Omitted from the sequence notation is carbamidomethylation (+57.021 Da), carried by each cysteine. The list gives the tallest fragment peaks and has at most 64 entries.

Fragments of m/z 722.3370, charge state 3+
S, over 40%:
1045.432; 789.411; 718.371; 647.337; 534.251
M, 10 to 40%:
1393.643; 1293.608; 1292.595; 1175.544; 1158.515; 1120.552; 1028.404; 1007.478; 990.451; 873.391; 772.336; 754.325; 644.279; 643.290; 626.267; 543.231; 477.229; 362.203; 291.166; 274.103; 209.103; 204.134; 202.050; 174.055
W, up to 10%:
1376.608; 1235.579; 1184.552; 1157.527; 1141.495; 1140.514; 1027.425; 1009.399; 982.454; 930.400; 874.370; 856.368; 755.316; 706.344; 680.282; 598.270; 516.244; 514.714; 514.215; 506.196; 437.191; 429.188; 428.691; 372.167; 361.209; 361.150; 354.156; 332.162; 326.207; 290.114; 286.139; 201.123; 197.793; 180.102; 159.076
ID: HAYGNTQTGDLW(diox)AALGDASGK
ID confidence: highly likely
Mods: dioxidation on W12; Mass error: +3.3 ppm; Explained intensity: 81%; Backbone bonds with an ion: 18 of 20; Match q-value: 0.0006; From protein: Aminopeptidase (SMACR_00380, A0A8S8ZP02); Taxon: Sordaria macrospora; Neutral mass: 2163.989 Da
Fragment annotation: int TG (159.08); y2 (204.13); b2 (209.10); int TGD (274.10); int GDL (286.14); int W(diox)A (290.11); y3 (291.17); int LW(diox) (332.16); b3-H2O (354.16); int W(diox)AA (361.15); y4 (362.20); b3 (372.17); b4 (429.19); b8++ (437.19); y5 (477.23); b10-H2O++ (514.22); y6-H2O (516.24); y6 (534.25); b5 (543.23); b6-H2O (626.27); b6 (644.28); y7 (647.34); b12-NH3++ (680.28); y8 (718.37); b7-H2O (754.33); b7-NH3 (755.32); b7 (772.34); y9 (789.41); b8 (873.39); b9 (930.40); y10-NH3 (990.45); y10 (1007.48); b10-H2O (1027.43); b10-NH3 (1028.40); b10 (1045.43); y11 (1120.55); b11-H2O (1140.51); b11-NH3 (1141.50); b11 (1158.52); y12 (1235.58); y14 (1393.64)

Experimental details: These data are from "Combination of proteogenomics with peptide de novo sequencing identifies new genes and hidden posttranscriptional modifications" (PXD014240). Sampled organism(s): Sordaria macrospora. The sample: strain: R19027 (wild type); genotype: wild type; genome: PRJNA391581; material: mycelium; time: 7 days; medium: BMM liquid medium; method: trypsin digestion, pH 8. Protein cleavage by trypsin.